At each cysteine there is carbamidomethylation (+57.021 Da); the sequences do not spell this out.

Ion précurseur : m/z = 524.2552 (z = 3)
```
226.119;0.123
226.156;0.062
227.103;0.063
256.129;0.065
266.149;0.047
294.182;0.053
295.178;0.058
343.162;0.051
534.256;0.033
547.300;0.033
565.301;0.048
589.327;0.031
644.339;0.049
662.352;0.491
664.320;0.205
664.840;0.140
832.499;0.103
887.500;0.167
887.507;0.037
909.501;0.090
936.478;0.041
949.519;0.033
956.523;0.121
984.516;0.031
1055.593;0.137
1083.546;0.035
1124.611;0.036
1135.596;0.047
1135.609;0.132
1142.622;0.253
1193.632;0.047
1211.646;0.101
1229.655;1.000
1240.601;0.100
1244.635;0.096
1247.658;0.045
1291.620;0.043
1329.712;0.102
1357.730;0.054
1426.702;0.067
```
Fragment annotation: 226.119: b3-H2O, 226.156: internal PK, 294.182: y2, 565.301: y5, 644.339: y6-H2O, 662.352: y6, 664.320: y12++, 887.500: y8, 956.523: y9-H3PO4, 1055.593: y10-H3PO4, 1142.622: y11-H3PO4, 1229.655: y12-H3PO4, 1240.601: y11, 1426.702: y13
Suggested sequence: GSVSSVS[+79.9663]PKPPSSFK
Match probability: 0.98
Also possible: none in contention
Modifications: phosphorylation on S7
Calculated monoisotopic mass: 1569.7440 Da
Precursor mass error: -0.1 ppm
Matched intensity: 64%
Protein: Denticleless protein homolog (DTL, Q9NZJ0)
Position in protein: 484-498
Species: Homo sapiens
Observed mass: 1569.744 Da
Residues whose order the peaks leave open: G1-S2, S5-S7, P8-K9, P11-S13, F14-K15

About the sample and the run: Taxon: Homo sapiens. Digestion was done with trypsin. Source instrument: Q Exactive HF-X. Fragment m/z values are singly charged equivalents where a charge could be assigned, and as recorded otherwise.